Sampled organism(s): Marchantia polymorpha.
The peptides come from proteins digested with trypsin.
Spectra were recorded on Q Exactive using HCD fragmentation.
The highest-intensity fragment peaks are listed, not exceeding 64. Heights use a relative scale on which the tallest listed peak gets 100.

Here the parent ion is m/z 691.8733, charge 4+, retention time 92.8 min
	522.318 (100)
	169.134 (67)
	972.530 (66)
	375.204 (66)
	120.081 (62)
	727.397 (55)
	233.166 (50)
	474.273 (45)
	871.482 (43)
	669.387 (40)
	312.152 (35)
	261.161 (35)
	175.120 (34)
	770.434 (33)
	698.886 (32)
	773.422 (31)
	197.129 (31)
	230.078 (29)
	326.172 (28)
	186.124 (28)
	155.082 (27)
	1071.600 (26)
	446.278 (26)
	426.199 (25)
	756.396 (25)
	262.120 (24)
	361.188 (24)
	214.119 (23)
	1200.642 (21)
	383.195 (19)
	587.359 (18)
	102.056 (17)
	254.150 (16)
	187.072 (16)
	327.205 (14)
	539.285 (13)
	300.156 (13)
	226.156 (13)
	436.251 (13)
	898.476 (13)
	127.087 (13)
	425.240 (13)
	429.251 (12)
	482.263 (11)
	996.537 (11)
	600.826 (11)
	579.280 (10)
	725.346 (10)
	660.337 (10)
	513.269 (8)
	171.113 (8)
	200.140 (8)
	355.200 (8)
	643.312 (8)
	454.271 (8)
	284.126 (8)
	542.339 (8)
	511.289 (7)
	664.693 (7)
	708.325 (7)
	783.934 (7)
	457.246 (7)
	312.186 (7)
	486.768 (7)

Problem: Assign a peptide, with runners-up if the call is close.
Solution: IFNVLGEPVDNLGPVEVTTTFPIHR, 99%

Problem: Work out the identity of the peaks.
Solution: 102.056 immonium E, 120.081 immonium F, 127.087 internal-GP-CO, 155.082 internal-GP, 169.134 internal-PV-CO, 171.113 internal-LG, 175.120 y1, 186.124 internal-NV-CO, 187.072 internal-GE, 197.129 internal-PV, 214.119 internal-NV, 230.078 internal-DN, 233.166 a2, 254.150 internal-GPV, 261.161 b2, 262.120 internal-FN, 284.126 internal-GEP, 300.156 internal-LGE, 326.172 internal-EPV, 327.205 internal-NVL, 361.188 internal-FNV, 375.204 b3, 383.195 internal-GEPV, 425.240 internal-PVEV, 426.199 internal-PVDN, 446.278 a4, 457.246 b4-NH3, 474.273 b4, 486.768 y8²⁺, 522.318 y4, 539.285 internal-PVDNL, 587.359 b5, 600.826 y10²⁺, 664.693 y18³⁺, 669.387 y5, 698.886 y12²⁺, 727.397 y13²⁺, 756.396 b7-NH3, 770.434 y6, 773.422 b7, 783.934 y14²⁺, 871.482 y7, 898.476 y16²⁺, 972.530 y8, 996.537 y18²⁺, 1071.600 y9, 1200.642 y10